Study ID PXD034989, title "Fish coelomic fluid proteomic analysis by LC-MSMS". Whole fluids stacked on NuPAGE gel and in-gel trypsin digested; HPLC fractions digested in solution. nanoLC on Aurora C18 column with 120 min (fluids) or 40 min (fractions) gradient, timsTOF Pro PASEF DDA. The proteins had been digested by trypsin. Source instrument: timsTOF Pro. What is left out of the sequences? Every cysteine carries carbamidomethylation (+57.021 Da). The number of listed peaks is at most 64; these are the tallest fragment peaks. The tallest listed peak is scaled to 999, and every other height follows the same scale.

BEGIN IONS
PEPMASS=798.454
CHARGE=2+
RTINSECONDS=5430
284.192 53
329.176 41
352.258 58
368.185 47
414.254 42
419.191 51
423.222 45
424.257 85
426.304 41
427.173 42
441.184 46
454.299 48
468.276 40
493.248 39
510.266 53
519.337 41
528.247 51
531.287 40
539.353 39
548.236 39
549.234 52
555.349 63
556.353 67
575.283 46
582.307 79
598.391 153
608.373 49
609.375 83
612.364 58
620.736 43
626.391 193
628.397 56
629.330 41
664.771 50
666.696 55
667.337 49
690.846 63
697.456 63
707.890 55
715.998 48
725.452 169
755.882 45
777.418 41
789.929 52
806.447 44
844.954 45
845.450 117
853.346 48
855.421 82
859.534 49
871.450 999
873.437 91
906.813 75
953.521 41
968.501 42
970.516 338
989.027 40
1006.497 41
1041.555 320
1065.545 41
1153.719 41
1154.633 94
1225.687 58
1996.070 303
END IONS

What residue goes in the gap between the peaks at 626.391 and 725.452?
The observed gap, 99.061, agrees with the residue mass of valine (V), 99.068.

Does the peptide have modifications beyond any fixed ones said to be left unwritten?
None.

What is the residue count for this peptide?
Residues: 15.

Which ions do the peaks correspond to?
m/z 284.192: b3
m/z 419.191: y3
m/z 424.257: b5-H2O
m/z 548.236: y4
m/z 555.349: b6
m/z 598.391: a7
m/z 608.373: b7-H2O
m/z 626.391: b7
m/z 697.456: a8
m/z 725.452: b8
m/z 789.929: parent-NH3^2
m/z 871.450: y7
m/z 970.516: y8
m/z 1041.555: y9
m/z 1154.633: y10
m/z 1225.687: y11

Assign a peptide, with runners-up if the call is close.
GLISALAVPLLEEDR
Certainty: 0.99
Could also be: none in contention

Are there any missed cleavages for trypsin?
None present.